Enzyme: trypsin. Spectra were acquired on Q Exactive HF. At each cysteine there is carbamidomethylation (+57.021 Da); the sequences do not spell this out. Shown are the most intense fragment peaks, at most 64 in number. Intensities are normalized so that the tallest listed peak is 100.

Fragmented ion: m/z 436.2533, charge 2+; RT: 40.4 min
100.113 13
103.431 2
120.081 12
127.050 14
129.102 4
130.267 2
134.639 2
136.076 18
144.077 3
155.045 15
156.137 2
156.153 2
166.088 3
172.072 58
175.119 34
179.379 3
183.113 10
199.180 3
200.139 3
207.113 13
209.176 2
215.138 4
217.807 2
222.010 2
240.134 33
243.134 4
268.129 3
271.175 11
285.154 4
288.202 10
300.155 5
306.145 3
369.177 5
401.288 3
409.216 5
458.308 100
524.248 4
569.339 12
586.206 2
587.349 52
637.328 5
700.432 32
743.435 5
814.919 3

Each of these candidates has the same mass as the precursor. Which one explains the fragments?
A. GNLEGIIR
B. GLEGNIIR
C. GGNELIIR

A; GNLEGIIR.

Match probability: 99%
Fragment matches:
- a2, 144.077
- b2-NH3, 155.045
- b2, 172.072
- y1, 175.119
- int. LE-CO, 215.138
- int. LE, 243.134
- b3-NH3, 268.129
- y2-NH3, 271.175
- b3, 285.154
- y2, 288.202
- int. LEG, 300.155
- y3, 401.288
- y4, 458.308
- y5-H2O, 569.339
- y5, 587.349
- y6, 700.432